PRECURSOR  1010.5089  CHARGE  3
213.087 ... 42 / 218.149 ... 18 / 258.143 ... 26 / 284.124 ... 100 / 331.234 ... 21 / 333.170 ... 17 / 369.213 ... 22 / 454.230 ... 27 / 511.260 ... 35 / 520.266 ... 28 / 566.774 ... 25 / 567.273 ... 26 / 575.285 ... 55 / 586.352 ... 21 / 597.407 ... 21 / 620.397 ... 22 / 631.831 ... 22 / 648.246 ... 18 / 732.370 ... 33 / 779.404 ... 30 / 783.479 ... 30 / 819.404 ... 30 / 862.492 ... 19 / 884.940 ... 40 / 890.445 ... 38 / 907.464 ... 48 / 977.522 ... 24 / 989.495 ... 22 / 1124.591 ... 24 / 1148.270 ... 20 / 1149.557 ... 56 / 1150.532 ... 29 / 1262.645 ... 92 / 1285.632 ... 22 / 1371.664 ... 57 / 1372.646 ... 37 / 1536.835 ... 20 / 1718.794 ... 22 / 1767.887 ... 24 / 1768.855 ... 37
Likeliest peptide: TGLAH[Carbamidomethyl]LEQNQLPDALSC[Carbamidomethyl]FDEAFLALAK
Assignment confidence: very low, 25%
Could also be: TGLAHLE[Carbamidomethyl]QNQLPDALSC[Carbamidomethyl]FDEAFLALAK (very low, 5%); [Carbamidomethyl]-TGLAHLEQNQLPDALSC[Carbamidomethyl]FDEAFLALAK (very low, 5%)
The fragments leave the site open.
Neutral mass: 3028.505 Da
Peak assignments for the leading candidate: y2 (218.15); y3 (331.23); y8 (862.49); y9 (977.52); y10 (1124.59); y12 (1371.66); y16 (1767.89); b7 (779.40); b8 (907.46); b8++ (454.23); b9++ (511.26); b10 (1149.56); b10++ (575.29); b11 (1262.65); b11++ (631.83); b8-NH3 (890.45); b10-NH3++ (566.77); internal PD (213.09); internal PDA (284.12); b10-NH3++ isotope (567.27)

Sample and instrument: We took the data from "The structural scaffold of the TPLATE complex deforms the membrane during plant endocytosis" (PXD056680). Biological source: Arabidopsis thaliana. Cleaved with trypsin.